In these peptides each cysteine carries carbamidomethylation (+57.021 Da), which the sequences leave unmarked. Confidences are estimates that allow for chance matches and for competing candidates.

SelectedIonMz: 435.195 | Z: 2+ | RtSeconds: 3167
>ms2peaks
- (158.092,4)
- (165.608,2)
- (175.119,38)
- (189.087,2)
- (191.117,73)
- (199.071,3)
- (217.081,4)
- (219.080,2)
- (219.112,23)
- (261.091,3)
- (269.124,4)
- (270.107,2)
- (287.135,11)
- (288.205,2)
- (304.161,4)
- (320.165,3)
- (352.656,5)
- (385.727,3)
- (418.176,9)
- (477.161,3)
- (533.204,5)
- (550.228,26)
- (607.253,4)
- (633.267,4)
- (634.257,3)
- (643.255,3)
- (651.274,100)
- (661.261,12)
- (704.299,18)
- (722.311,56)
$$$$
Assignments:
m/z 651.274: y5
m/z 191.117: a2
m/z 722.311: y6
m/z 175.119: y1
m/z 550.228: y4
m/z 219.112: b2
m/z 704.299: y6-H2O
m/z 287.135: y2-NH3
m/z 418.176: y3-NH3
m/z 352.656: y6-H2O++
m/z 533.204: y4-NH3
m/z 217.081: int(TD)
m/z 158.092: y1-NH3
m/z 304.161: y2
m/z 633.267: y5-H2O
m/z 261.091: int(ME)
m/z 199.071: int(TD-H2O)
m/z 477.161: int(TDME)
m/z 189.087: int(TD-CO)
Peptide: FATDMER
Posterior probability: 99%
Alternative assignments: n/a
Theoretical neutral mass: 868.3749 Da; Cleavages seen: 5 of 6; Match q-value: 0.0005; Neutral mass: 868.375 Da; Stretches of unproven order: D4-M5

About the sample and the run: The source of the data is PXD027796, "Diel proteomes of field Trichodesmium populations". Recorded for this sample: organism: Trichodesmium; material: colonies of mixed morphology; setting: open ocean surface, subtropical Atlantic; extract: SDS protein extract, tryptic digest. For digestion, trypsin was used. The peptides were measured on Q Exactive HF.